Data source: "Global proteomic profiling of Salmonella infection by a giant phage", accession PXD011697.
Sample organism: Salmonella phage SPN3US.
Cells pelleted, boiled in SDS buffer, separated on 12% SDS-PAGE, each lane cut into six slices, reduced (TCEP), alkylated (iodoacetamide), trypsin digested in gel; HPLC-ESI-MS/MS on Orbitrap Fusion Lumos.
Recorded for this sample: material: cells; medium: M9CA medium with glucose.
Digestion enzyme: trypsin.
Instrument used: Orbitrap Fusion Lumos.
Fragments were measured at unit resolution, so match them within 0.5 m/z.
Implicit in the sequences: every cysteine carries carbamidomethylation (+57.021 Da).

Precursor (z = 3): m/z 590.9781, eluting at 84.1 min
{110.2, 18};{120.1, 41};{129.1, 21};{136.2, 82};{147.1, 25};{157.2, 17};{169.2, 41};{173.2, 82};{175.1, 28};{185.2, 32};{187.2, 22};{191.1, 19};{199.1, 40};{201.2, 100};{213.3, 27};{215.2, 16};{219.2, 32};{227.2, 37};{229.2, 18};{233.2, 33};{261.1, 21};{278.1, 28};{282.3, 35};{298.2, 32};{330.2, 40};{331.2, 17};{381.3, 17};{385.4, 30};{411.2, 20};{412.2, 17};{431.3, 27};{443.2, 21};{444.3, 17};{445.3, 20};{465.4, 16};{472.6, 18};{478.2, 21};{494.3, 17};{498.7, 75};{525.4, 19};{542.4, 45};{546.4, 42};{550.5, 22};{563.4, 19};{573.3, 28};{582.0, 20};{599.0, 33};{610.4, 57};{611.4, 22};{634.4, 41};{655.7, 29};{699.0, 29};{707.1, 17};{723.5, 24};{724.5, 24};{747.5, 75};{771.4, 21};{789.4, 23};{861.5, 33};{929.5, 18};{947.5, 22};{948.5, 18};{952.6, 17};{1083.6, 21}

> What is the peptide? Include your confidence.
YNPEALMNDLPKPLR
Match probability: 0.99

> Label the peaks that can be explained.
Imm-Y 136.2
y13+++ 498.7
y13++ 747.5
y5 610.4
y9++ 542.4
y11++ 634.4
y10++ 599.0
y3 385.4
y12++ 699.0
b2 278.1
y1 175.1
y6 723.5
y5 isotope 611.4
b2-NH3 261.1
y9 1083.6
y8 952.6
y1-H2O 157.2

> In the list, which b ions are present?
b2.

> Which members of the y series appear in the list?
y1, y3, y5, y6, y8, y9, y10, y11, y12 and y13.